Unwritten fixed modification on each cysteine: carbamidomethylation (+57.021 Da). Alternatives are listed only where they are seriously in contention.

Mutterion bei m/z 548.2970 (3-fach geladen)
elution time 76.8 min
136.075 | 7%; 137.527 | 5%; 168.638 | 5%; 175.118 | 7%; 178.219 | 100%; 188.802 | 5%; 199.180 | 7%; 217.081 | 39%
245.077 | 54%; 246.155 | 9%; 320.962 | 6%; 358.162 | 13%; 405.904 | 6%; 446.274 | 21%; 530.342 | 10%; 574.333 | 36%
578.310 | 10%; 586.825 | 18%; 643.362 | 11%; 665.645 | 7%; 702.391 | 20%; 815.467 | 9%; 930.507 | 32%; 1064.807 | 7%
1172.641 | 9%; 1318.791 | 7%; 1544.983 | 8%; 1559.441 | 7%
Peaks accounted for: 175.12: y1, 246.16: y2, 446.27: y4, 574.33: y5, 702.39: y6, 815.47: y7, 930.51: y8, 1172.64: y9, 586.83: y9++, 643.36: y10++, 245.08: b2, 358.16: b3, 578.31: y9-NH3++, 217.08: a2
Match: DELLK(+114.04)DLQQSIAR [0.99]
PTMs: a diglycine remnant of ubiquitin on K5; Molecular formula: C69H119N21O25; Calculated monoisotopic mass: 1641.8686 Da; Precursor error: +0.3 ppm; Explained intensity: 61%; Bonds covered: 10 of 12; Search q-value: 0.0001; Measured neutral mass: 1641.869 Da; Residues whose order the peaks leave open: D1-E2, S10-I11

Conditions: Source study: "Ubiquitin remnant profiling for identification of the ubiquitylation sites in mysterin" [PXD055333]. The biological source of the sample is Homo sapiens. Experimental condition: strain: HEK293T; material: cells; genotype: mysterin RING finger and RZ finger mutant (H4014N/H4509A) overexpression; extract: K-ε-GG ubiquitin remnant peptide enrichment. The protease used was trypsin. The peptide ions were fragmented by HCD; the mass spectrometer was Orbitrap Fusion Lumos.